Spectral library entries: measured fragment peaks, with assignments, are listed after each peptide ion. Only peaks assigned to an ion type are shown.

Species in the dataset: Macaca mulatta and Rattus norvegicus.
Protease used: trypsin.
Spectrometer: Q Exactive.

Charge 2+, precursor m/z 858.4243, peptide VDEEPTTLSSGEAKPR
mz 175.118 abund 18 [y1]
mz 187.108 abund 7 [a2]
mz 215.102 abund 36 [b2]
mz 241.081 abund 5 [int. EE-H2O]
mz 259.092 abund 19 [int. EE]
mz 272.170 abund 35 [y2]
mz 344.145 abund 24 [b3]
mz 374.120 abund 8 [int. DEE]
mz 471.300 abund 16 [y4]
mz 473.188 abund 10 [b4]
mz 622.333 abund 49 [y12++]
mz 678.349 abund 6 [y13-NH3++]
mz 744.396 abund 21 [y7]
mz 831.431 abund 80 [y8]
mz 849.911 abund 7 [precursor-NH3++]
mz 944.510 abund 33 [y9]
mz 1045.560 abund 22 [y10]
mz 1146.607 abund 22 [y11]
mz 1243.660 abund 100 [y12]
Chance of being right: 0.99